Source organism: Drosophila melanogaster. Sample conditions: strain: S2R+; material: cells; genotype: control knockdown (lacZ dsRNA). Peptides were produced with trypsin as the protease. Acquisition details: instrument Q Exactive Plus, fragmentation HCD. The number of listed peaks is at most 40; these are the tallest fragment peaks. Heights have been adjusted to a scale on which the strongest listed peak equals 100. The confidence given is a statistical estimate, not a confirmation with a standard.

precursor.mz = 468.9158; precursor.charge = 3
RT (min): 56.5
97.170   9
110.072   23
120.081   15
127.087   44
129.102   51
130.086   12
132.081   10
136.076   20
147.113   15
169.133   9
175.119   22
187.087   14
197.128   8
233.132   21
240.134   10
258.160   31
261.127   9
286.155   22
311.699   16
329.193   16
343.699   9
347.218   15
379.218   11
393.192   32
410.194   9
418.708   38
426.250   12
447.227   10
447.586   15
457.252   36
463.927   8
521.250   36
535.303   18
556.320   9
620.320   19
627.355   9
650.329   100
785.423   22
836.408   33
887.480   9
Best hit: M[Oxidation]LEKPVAVQAM[Oxidation]R, probability 0.99
Modifications: oxidation on M1 and oxidation on M11
Formula: C59H105N17O18S2
Calculated mass: 1403.7265 Da
Explained intensity: 32%
Backbone bonds with an ion: 6 of 11
From protein: Protein purity of essence (poe, Q9VLT5)
Ions assigned:
m/z 175.119: y(1)
m/z 197.128: b(2)-CH4SO
m/z 233.132: a(2)
m/z 261.127: b(2)
m/z 329.193: y(3)-CH4SO
m/z 393.192: y(3)
m/z 447.586: precursor-CH4SO+++
m/z 457.252: y(4)-CH4SO
m/z 521.250: y(4)
m/z 556.320: y(5)-CH4SO
m/z 620.320: y(5)
m/z 627.355: y(6)-CH4SO
m/z 785.423: b(7)
m/z 887.480: y(8)